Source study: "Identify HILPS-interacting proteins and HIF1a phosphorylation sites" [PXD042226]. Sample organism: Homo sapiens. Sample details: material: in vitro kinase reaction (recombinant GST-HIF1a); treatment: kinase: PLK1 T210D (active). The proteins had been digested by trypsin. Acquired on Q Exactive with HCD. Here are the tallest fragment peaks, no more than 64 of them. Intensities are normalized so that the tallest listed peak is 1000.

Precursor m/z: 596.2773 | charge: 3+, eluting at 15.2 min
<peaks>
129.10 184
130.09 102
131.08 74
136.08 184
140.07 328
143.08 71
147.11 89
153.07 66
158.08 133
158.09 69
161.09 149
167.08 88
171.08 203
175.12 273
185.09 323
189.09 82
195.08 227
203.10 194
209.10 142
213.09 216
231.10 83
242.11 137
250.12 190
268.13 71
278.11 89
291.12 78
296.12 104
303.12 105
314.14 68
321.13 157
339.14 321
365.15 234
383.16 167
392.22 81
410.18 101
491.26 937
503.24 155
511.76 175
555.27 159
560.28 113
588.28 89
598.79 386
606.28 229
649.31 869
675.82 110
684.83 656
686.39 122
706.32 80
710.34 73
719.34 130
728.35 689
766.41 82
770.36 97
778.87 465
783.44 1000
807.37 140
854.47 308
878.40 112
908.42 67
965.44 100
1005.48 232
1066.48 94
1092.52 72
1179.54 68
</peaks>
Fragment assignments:
175.12: y1 +R
491.26: y4 +TQS
606.28: y5 +D
511.76: y8^2+ +PYR
555.27: y9^2+ +S
598.79: y10^2+ +S
649.31: y11^2+ +T
684.83: y12^2+ +A
728.35: y13^2+ +S
778.87: y14^2+ +T
231.10: b2 +ET
158.09: y1-17
588.28: y5-18
908.42: y7-17
1005.48: y8-17
503.24: y8-17^2+
1092.52: y9-17
1179.54: y10-17
675.82: y12-18^2+
719.34: y13-18^2+
213.09: b2-18
314.14: b3-18
203.10: a2
161.09: internal TS-28
167.08: internal SP-18
171.08: internal TS-18
185.09: internal SP
189.09: internal TS
136.08: imm. Y
Peptide: ETTSATSSPYRDTQSR
ID confidence: 0.99
Mods: none | Error: -1.6 ppm | Share of listed intensity explained: 57% | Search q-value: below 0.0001 | Species: Homo sapiens | Observed mass: 1785.810 Da | Residues whose order the peaks leave open: E1-T2, P9-R11, T13-S15